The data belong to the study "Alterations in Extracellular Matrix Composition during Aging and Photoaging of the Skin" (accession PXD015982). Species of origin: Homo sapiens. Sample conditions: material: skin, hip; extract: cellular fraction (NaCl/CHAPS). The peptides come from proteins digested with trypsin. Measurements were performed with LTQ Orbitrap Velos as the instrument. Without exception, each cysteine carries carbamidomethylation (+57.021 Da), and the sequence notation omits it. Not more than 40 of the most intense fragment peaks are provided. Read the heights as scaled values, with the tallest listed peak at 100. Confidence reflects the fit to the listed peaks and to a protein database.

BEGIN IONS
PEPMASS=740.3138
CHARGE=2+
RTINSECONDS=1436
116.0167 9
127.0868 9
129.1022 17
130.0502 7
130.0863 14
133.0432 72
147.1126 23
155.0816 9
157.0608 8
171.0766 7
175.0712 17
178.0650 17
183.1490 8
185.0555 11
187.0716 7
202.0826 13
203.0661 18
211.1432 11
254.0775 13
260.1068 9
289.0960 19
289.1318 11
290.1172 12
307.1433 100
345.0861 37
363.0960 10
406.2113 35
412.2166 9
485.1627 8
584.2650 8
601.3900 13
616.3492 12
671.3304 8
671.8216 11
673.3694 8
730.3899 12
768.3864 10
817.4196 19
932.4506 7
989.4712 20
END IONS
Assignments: internal GP-CO (127.0868), y1-H2O (129.1022), y1-NH3 (130.0863), imm C(cam) (133.0432), y1 (147.1126), internal GP (155.0816), a2 (175.0712), internal PL-CO (183.1490), b2-H2O (185.0555), internal SGG (202.0826), b2 (203.0661), internal PL (211.1432), internal VC (260.1068), internal CQ (289.0960), y2-H2O (289.1318), y2-NH3 (290.1172), y2 (307.1433), b3-H2O (345.0861), b3 (363.0960), y3 (406.2113), y5 (616.3492), y6 (673.3694), y7 (730.3899), y8 (817.4196), y9 (932.4506), y10 (989.4712)
Leading candidate: DSCQGDSGGPLVCK
Match confidence: 99%
Alternative assignments: n/a
Intensity explained: 80%
Backbone bonds with an ion: 11 of 13
Neutral mass: 1478.613 Da
Order not shown by the fragments: D1-S2, P10-L11